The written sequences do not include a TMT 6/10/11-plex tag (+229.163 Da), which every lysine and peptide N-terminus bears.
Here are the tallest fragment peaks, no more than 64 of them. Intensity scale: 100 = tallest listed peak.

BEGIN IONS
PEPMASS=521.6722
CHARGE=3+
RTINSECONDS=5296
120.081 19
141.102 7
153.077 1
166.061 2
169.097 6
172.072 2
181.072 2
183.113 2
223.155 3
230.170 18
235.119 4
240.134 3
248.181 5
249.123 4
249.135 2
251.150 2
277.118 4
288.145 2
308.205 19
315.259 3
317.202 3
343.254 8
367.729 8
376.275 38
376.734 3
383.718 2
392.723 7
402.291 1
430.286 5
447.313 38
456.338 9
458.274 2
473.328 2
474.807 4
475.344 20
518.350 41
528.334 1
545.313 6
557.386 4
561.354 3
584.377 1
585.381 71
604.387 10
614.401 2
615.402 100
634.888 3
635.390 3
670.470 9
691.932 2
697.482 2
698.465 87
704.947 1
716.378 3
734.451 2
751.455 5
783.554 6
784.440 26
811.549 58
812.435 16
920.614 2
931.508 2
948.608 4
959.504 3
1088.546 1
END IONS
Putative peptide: LLEIIHPAAK (99%)
PTMs: only the fixed ones; Intensity explained: 75%; Bonds covered: 9 of 9; From protein: T-complex protein 1 subunit eta (CCT7, Q9VHL2); Position in protein: 67-76; Protein's organism: Drosophila melanogaster
Peak identities: y4 (615.402); b4 (698.465); b3 (585.381); b5 (811.549); y3 (518.350); y1 (376.275); y2 (447.313); y4 2+ (308.205); cleaved tag (230.170); a4 (670.470); b2 (456.338); b1 (343.254); internal PA-CO (141.102); a5 (783.554); internal PA (169.097); y2-NH3 (430.286); a3 (557.386); b6 (948.608); internal HP (235.119); b6 2+ (474.807); y5 2+ (376.734); internal PAA (240.134); a1 (315.259); internal IH-CO (223.155); a6 (920.614); internal IH (251.150)

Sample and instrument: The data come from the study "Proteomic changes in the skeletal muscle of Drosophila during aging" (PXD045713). Source species: Drosophila melanogaster. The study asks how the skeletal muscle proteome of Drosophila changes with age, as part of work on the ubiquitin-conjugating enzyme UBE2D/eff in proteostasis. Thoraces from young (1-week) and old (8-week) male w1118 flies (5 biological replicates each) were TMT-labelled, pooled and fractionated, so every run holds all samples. Sample details: run type: fraction series; strain: w1118; material: thorax (skeletal muscle), male; mixed conditions: age 1 week and 8 weeks; fraction: 13. Peptides were produced with trypsin as the protease. Precursors were fragmented using HCD; instrument: Orbitrap Fusion.